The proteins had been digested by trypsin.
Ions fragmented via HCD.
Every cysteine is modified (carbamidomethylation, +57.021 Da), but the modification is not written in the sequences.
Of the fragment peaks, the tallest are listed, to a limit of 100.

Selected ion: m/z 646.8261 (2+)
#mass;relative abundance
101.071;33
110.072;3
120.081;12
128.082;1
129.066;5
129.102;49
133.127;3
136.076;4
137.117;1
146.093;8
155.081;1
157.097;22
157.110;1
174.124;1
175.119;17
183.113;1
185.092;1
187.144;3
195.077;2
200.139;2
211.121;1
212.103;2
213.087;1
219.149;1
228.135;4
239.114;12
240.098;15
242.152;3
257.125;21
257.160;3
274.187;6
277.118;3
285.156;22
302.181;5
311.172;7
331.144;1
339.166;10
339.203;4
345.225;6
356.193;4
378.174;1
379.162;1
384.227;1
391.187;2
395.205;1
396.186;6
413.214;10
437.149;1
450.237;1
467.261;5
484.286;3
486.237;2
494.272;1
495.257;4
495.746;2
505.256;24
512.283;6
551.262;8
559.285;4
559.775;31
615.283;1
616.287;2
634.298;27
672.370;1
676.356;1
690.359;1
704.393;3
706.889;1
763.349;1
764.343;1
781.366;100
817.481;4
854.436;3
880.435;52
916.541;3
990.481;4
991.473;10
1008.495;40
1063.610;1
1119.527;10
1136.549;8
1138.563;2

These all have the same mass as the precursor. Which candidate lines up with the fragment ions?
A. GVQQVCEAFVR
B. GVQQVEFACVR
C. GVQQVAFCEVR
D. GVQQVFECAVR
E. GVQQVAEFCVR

Choice D, GVQQVFECAVR.

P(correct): 0.99
Annotated peaks: y1 = 175.12; y2 = 274.19; y3 = 345.23; y4 = 505.26; y5 = 634.30; y6 = 781.37; y6(2+) = 391.19; y7 = 880.44; y8 = 1008.50; y9 = 1136.55; b2 = 157.10; b3 = 285.16; b4 = 413.21; b5 = 512.28; y1-H2O = 157.11; y5-H2O = 616.29; y6-H2O = 763.35; y6-NH3 = 764.34; y8-H2O = 990.48; y8-NH3 = 991.47; y8-H2O(2+) = 495.75; y9-NH3 = 1119.53; y9-H2O(2+) = 559.78; b4-H2O = 395.21; b4-NH3 = 396.19; b5-H2O = 494.27; b5-NH3 = 495.26; a2 = 129.10; a3 = 257.16; a5 = 484.29; int. VQ-CO = 200.14; int. VQ = 228.14; int. QQ = 257.13; int. FE = 277.12; int. CAV = 331.14; int. VQQ = 356.19; int. FEC = 437.15; imm Q = 101.07; imm F = 120.08